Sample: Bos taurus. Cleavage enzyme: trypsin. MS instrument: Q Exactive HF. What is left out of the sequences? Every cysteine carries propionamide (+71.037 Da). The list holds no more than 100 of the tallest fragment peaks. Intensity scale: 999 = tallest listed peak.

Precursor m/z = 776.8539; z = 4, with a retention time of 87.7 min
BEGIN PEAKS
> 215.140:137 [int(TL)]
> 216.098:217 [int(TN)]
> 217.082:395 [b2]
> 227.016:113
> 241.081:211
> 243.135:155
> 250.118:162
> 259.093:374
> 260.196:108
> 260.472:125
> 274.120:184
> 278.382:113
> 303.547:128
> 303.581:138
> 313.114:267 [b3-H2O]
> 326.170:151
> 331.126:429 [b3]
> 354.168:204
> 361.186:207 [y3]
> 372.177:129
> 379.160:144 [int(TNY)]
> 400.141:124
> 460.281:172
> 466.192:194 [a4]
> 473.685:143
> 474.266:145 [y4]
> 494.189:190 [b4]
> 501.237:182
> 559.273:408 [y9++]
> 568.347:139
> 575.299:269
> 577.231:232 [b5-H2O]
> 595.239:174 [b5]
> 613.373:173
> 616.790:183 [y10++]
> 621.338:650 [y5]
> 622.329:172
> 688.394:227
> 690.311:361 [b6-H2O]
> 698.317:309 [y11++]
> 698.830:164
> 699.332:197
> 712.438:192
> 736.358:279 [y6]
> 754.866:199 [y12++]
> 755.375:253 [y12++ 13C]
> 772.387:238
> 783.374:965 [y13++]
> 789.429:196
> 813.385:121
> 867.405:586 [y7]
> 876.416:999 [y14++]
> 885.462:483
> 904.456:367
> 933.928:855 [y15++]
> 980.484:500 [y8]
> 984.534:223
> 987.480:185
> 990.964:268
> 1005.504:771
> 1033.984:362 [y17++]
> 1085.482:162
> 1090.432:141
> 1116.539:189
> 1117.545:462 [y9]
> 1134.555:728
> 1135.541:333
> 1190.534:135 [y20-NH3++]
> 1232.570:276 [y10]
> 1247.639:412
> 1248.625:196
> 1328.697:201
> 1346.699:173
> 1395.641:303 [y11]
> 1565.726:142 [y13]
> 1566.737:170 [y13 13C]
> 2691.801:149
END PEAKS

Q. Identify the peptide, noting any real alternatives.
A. DTNYTLNTDSLDWGLYDHLMDFLADR
ID confidence: 0.99
Probably mixed in: EEIFGPVLVVLETDTLDEAIK/3 at m/z 777.42, with b2 259.093 | y2 260.196 | b3 372.177 | b7 772.387 | y8 904.456 | b9 984.534 | y9 1005.504 | y10 1134.555 | y11 1247.639 | y12 1346.699